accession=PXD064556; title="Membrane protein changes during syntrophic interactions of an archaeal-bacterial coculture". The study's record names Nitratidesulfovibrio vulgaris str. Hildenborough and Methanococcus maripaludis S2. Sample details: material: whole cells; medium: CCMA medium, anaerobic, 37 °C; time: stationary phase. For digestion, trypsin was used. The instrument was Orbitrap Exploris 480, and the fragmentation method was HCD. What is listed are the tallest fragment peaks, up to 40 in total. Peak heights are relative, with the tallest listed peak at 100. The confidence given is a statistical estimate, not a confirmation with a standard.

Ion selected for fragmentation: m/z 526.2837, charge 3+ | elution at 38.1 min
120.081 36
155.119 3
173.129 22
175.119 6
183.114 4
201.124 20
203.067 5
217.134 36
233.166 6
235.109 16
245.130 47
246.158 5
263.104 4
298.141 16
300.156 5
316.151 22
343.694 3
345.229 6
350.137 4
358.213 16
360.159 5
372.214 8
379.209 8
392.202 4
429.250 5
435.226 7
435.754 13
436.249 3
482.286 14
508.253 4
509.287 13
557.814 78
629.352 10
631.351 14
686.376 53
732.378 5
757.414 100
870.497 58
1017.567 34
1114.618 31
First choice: LSDFPFIAGFHVAR (confidence 99%)
Modifications: none | Molecular formula: C76H109N19O18 | Monoisotopic mass: 1575.8198 Da | Intensity explained: 95% | Bond coverage: 13 of 13 | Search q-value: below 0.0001 | Source protein: Hydrogenase expression/formation protein related (MMP0291, Q6M0H9) | Precursor neutral mass: 1575.829 Da | Residues whose order the peaks leave open: none
Fragment matches: immonium F 120.081, a2 173.129, y1 175.119, b2-H2O 183.114, b2 201.124, internal-SD 203.067, internal-FP-CO 217.134, internal-DF-CO 235.109, internal-FP 245.130, y2 246.158, internal-DF 263.104, b3-H2O 298.141, b3 316.151, y6^2 343.694, y3 345.229, internal-SDF 350.137, internal-PFI 358.213, internal-DFP 360.159, y7^2 379.209, internal-PFIA 429.250, y8^2 435.754, y4 482.286, y9^2 509.287, y10^2 557.814, y5 629.352, y11^2 631.351, y6 686.376, y13^2 732.378, y7 757.414, y8 870.497, y9 1017.567, y10 1114.618